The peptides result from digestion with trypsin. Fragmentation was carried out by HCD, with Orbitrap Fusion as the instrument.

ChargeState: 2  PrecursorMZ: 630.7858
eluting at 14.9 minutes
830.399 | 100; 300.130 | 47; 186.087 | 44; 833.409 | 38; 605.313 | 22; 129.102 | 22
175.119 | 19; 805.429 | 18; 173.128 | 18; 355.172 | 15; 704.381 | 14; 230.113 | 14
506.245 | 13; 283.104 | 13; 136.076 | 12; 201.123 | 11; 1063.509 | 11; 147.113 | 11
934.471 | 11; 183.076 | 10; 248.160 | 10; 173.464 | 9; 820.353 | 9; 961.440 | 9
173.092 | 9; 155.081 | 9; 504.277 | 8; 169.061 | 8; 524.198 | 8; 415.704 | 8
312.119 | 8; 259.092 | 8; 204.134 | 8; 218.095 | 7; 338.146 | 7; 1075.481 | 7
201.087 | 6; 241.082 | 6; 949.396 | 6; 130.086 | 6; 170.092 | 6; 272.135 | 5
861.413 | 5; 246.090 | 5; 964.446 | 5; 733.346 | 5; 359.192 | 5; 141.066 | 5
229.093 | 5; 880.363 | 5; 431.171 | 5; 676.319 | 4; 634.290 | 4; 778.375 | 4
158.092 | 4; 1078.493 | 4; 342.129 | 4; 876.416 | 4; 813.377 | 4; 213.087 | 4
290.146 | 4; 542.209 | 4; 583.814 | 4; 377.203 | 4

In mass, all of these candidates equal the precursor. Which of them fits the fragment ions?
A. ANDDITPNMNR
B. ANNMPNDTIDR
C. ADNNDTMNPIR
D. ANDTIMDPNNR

B = ANNMPNDTIDR. The counts of b and y ions that match are 3 for A, 11 for B, 1 for C and 3 for D.

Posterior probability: 99%
Peak identities: 158.092 [a2], 169.061 [b2-NH3], 175.119 [y1], 186.087 [b2], 272.135 [a3], 283.104 [b3-NH3], 290.146 [y2], 300.130 [b3], 415.704 [y7++], 431.171 [b4], 504.277 [y4], 733.346 [y6], 813.377 [y7-NH3], 830.399 [y7], 961.440 [y8], 1075.481 [y9]